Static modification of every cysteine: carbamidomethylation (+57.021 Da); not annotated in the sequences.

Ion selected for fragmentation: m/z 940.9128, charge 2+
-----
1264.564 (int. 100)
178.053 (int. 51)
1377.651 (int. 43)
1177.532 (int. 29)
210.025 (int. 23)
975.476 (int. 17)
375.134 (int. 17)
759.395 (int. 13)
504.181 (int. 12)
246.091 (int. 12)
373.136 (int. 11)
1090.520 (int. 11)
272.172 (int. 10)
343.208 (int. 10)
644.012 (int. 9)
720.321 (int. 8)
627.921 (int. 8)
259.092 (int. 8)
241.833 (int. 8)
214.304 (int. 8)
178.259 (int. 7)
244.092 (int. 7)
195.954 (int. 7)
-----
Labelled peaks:
| m/z | ion |
|---|---|
| 244.092 | internal NE |
| 246.091 | b2 |
| 259.092 | internal EE |
| 272.172 | y2 |
| 343.208 | y3 |
| 373.136 | internal NEE |
| 375.134 | b3 |
| 504.181 | b4 |
| 759.395 | y7 |
| 975.476 | y9 |
| 1177.532 | y11 |
| 1264.564 | y12 |
| 1377.651 | y13 |
Candidate: MNEEISSDSESESLAPR
ID confidence: almost certain
Mods: none
Error: +0.3 ppm
Intensity explained: 68%
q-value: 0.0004
Observed mass: 1879.811 Da
Stretches of unproven order: M1-N2, S7-D8, S9-E10, S11-L14, P16-R17

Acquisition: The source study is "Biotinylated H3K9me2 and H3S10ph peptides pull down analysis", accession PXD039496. organism=Mus musculus. Sample conditions: strain: EGFP-SSC cell line; material: spermatogonial stem cell lysate; treatment: H3K9me2 peptide bait; time: 48 h differentiation co-culture; extract: biotin-streptavidin peptide pull-down, on-bead digest. enzyme=trypsin. Which instrument? Orbitrap Fusion Lumos. Peaks come from MaxQuant's processed lists, in which most multiply charged fragments are given as 1+.